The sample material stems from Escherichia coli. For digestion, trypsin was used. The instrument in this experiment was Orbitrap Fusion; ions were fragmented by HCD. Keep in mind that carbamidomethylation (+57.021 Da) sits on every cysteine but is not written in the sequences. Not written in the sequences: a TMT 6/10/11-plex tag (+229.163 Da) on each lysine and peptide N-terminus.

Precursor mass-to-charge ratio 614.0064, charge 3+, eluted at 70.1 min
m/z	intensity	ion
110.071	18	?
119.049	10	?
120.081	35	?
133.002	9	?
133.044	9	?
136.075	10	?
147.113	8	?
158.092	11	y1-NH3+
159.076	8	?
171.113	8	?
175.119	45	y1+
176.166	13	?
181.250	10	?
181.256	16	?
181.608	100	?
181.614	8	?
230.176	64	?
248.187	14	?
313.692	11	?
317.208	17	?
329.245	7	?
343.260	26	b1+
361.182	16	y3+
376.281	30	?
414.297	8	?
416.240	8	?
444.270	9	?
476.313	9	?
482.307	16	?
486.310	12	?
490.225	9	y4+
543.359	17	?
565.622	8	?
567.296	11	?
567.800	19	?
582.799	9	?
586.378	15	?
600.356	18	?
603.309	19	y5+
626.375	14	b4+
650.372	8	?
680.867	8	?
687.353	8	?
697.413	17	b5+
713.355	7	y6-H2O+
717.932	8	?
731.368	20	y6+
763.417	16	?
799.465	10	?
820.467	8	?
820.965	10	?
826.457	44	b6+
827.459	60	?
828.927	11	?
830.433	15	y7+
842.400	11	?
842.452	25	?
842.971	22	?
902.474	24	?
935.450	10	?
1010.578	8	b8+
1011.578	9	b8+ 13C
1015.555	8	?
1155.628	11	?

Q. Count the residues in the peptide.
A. Its length is 15 residues.

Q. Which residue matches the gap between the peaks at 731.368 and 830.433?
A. Taking the difference yields 99.065, in agreement with valine (V), residue mass 99.068.

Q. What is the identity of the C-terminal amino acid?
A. R, arginine.

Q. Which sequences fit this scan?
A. LPEGAEIAVQLEGER
P(correct): 0.99